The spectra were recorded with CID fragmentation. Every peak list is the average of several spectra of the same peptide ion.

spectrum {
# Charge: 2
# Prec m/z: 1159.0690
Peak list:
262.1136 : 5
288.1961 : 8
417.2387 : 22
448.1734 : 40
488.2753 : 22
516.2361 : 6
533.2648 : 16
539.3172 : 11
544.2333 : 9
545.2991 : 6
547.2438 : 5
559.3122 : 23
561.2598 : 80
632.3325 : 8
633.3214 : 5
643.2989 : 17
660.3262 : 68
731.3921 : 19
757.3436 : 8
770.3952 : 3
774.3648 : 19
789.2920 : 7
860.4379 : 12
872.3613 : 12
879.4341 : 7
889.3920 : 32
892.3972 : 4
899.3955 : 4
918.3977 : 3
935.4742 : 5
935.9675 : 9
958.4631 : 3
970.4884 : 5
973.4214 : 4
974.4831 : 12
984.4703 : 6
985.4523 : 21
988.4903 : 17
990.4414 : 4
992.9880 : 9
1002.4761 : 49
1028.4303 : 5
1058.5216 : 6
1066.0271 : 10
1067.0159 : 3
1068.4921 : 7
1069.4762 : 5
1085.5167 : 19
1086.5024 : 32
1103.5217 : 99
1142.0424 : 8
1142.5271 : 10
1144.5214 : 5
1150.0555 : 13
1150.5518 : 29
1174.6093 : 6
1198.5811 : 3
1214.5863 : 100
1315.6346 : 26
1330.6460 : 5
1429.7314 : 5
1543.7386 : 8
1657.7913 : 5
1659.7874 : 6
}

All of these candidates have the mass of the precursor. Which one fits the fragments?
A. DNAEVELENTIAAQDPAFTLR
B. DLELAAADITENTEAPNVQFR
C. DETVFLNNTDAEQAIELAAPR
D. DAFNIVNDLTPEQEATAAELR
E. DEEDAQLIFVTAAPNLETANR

The answer is D.

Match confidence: 0.99
Peak identities: FN internal (262.1136); y2 (288.1961); y3 (417.2387); b4 (448.1734); y4 (488.2753); a5 (533.2648); b5-NH3 (544.2333); y5 (559.3122); b5 (561.2598); a6 (632.3325); b6-NH3 (643.2989); b6 (660.3262); y7 (731.3921); b7-NH3 (757.3436); b7 (774.3648); y8 (860.4379); b8-NH3 (872.3613); b8 (889.3920); y17²⁺ (935.4742); y17²⁺ iso1 (935.9675); y9-H2O (970.4884); a9 (974.4831); b9-H2O (984.4703); b9-NH3 (985.4523); y9 (988.4903); b9 (1002.4761); y19²⁺ (1066.0271); b10-H2O (1085.5167); b10-NH3 (1086.5024); b10 (1103.5217); precursor-H2O²⁺ (1150.0555); precursor-NH3²⁺ (1150.5518); y11 (1214.5863); y12 (1315.6346); y14 (1543.7386)